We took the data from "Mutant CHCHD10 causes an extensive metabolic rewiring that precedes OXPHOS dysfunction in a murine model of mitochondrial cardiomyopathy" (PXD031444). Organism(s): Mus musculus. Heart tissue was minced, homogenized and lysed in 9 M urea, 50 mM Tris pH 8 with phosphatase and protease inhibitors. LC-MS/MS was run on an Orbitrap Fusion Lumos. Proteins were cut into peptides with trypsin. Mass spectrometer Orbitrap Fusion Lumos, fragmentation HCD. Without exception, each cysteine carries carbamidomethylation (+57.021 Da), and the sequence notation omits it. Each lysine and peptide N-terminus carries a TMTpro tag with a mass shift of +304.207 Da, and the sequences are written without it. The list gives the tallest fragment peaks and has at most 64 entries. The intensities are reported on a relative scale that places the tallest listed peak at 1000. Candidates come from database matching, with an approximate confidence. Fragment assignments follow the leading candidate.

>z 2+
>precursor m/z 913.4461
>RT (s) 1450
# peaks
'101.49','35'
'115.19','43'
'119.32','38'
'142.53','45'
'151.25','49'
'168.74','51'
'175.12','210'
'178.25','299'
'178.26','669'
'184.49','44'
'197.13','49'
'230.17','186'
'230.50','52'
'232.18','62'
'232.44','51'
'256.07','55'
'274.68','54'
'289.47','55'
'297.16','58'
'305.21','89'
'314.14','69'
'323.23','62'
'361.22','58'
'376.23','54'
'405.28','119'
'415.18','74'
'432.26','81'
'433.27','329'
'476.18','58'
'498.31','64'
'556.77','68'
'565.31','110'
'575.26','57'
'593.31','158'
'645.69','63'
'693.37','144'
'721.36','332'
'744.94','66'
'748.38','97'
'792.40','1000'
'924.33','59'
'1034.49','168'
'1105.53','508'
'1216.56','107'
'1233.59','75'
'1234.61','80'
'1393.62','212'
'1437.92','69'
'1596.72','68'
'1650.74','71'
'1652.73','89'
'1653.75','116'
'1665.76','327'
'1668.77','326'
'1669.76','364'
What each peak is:
175.12	y1
361.22	y3
432.26	y4
792.40	y7
1105.53	y10
1233.59	y11
1393.62	y12
433.27	b1
593.31	b2
721.36	b3
1034.49	b6
1234.61	b8
575.26	y5-NH3
1216.56	y11-NH3
405.28	a1
565.31	a2
693.37	a3
314.14	int. PTD
415.18	int. PTDT
476.18	int. DTVC
305.21	intact tag
ID: QCQPTDTVCASVR
Probability correct: 99%
Modifications: only the fixed ones | Molecular formula: C67[13C]7H125N21[15N]2O26S2 | Calculated monoisotopic mass: 1824.8783 Da | Error: -0.4 ppm | Intensity explained: 51% | Neutral mass: 1824.878 Da | Stretches of unproven order: P4-D6, T7-V8, S11-V12